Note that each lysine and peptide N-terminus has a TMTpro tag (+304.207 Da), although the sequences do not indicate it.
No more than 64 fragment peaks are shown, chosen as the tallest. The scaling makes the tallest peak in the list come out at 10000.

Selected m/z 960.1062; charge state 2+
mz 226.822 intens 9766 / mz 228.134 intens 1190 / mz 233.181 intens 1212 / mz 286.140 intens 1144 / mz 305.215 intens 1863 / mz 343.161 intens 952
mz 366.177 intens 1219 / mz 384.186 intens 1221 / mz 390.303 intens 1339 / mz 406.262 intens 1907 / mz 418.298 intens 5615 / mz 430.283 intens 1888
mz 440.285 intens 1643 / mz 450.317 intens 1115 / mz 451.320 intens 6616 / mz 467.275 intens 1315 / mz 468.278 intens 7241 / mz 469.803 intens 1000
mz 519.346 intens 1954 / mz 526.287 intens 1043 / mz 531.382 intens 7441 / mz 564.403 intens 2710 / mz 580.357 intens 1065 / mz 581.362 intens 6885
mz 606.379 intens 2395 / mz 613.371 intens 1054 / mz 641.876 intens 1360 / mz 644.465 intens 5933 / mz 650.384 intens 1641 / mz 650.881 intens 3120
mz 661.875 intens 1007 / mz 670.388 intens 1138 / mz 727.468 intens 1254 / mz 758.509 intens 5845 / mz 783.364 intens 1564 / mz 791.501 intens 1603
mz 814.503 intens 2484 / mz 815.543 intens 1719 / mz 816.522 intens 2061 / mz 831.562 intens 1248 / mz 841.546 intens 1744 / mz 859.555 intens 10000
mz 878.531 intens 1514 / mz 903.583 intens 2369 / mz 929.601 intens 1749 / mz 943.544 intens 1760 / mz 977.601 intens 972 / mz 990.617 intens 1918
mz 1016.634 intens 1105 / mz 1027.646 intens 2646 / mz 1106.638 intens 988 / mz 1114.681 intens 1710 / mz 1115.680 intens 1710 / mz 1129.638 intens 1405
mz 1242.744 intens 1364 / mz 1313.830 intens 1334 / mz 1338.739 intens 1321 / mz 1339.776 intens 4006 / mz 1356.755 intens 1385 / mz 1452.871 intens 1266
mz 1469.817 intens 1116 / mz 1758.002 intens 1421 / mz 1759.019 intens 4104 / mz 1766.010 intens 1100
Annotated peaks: 451.320 = y1, 564.403 = y2, 903.583 = y5, 990.617 = y6, 1313.830 = y9, 406.262 = b1, 519.346 = b2, 606.379 = b3, 816.522 = b5, 929.601 = b6, 1016.634 = b7, 305.215 = tag ion
What it could be:
* TISPLISPELLK - very strong, 99%
Modified residues: only the fixed ones; Theoretical neutral mass: 1918.2000 Da; Intensity explained: 18%; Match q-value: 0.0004; Precursor neutral mass: 1918.198 Da
Further peaks fit a co-eluting peptide: YLPLSVESYIK (2+, m/z 960.57): 581.362 = b2, 727.468 = y3, 791.501 = b4, 814.503 = y4, 878.531 = b5, 943.544 = y5, 977.601 = b6, 1106.638 = b7, 1129.638 = y7, 1339.776 = y9, 1452.871 = y10, 1469.817 = b10

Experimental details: The proteins had been digested by trypsin. The instrument was Orbitrap Fusion Lumos.